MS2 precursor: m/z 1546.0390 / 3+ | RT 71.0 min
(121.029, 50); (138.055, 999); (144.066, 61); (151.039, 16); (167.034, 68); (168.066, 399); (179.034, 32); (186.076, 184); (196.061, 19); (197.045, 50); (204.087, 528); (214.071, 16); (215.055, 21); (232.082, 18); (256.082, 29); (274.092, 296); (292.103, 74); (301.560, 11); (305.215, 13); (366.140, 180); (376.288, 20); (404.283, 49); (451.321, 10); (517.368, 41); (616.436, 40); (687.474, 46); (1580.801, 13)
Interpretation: unidentified
Measured neutral mass: 4635.095 Da

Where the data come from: The origin of the sample is Mus musculus. Sample details: material: brain. Enzyme: trypsin. The spectra come from Q Exactive HF, and fragmentation was by HCD.